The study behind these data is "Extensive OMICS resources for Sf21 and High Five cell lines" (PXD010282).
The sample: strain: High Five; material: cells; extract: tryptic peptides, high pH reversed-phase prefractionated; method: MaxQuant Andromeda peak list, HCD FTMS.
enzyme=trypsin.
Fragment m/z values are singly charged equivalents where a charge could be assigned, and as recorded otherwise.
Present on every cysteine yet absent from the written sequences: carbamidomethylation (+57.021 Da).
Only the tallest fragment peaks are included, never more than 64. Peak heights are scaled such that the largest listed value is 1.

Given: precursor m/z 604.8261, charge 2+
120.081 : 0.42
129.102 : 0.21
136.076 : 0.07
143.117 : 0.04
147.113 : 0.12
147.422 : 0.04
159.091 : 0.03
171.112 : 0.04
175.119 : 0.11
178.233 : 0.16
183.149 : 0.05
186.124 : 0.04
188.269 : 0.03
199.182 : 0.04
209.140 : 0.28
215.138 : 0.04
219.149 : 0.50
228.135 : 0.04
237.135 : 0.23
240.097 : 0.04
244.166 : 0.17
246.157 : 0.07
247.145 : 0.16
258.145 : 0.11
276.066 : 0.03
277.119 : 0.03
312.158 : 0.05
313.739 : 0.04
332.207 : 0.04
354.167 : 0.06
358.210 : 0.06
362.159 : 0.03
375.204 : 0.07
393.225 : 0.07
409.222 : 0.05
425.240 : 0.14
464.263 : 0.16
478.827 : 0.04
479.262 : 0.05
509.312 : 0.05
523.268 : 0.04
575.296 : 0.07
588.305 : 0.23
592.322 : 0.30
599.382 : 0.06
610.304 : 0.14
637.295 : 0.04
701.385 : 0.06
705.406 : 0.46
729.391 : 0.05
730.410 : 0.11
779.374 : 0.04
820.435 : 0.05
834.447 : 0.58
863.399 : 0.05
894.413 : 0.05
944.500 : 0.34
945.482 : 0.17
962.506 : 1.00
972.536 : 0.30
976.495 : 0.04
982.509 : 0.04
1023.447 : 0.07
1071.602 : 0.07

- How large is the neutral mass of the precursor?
  1207.638 Da, the result of (m/z minus 1.00728) times 2.

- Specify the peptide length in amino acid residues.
  The peptide is 10 residues long.

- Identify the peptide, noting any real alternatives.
  FVQELQAFAR
Confidence: secure, 99%

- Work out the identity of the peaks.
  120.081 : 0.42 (imm. F)
129.102 : 0.21 (?)
136.076 : 0.07 (?)
143.117 : 0.04 (?)
147.113 : 0.12 (?)
147.422 : 0.04 (?)
159.091 : 0.03 (?)
171.112 : 0.04 (?)
175.119 : 0.11 (y_1+)
178.233 : 0.16 (?)
183.149 : 0.05 (?)
186.124 : 0.04 (?)
188.269 : 0.03 (?)
199.182 : 0.04 (?)
209.140 : 0.28 (?)
215.138 : 0.04 (?)
219.149 : 0.50 (a_2+)
228.135 : 0.04 (internal-VQ)
237.135 : 0.23 (?)
240.097 : 0.04 (?)
244.166 : 0.17 (?)
246.157 : 0.07 (y_2+)
247.145 : 0.16 (b_2+)
258.145 : 0.11 (?)
276.066 : 0.03 (?)
277.119 : 0.03 (?)
312.158 : 0.05 (?)
313.739 : 0.04 (?)
332.207 : 0.04 (?)
354.167 : 0.06 (?)
358.210 : 0.06 (?)
362.159 : 0.03 (?)
375.204 : 0.07 (b_3+)
393.225 : 0.07 (y_3+)
409.222 : 0.05 (?)
425.240 : 0.14 (?)
464.263 : 0.16 (y_4+)
478.827 : 0.04 (?)
479.262 : 0.05 (?)
509.312 : 0.05 (?)
523.268 : 0.04 (?)
575.296 : 0.07 (y_5-NH3+)
588.305 : 0.23 (?)
592.322 : 0.30 (y_5+)
599.382 : 0.06 (?)
610.304 : 0.14 (?)
637.295 : 0.04 (?)
701.385 : 0.06 (?)
705.406 : 0.46 (y_6+)
729.391 : 0.05 (?)
730.410 : 0.11 (?)
779.374 : 0.04 (?)
820.435 : 0.05 (?)
834.447 : 0.58 (y_7+)
863.399 : 0.05 (?)
894.413 : 0.05 (?)
944.500 : 0.34 (y_8-H2O+)
945.482 : 0.17 (b_8-H2O+)
962.506 : 1.00 (y_8+)
972.536 : 0.30 (?)
976.495 : 0.04 (?)
982.509 : 0.04 (?)
1023.447 : 0.07 (?)
1071.602 : 0.07 (?)

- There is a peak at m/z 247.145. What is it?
  The ion observed at m/z 247.145 is b_2+. It represents the first 2 residues (FV), charge 1+.

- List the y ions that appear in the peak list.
  y1, y2, y3, y4, y5, y6, y7 and y8.

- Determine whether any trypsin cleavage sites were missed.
  There are none.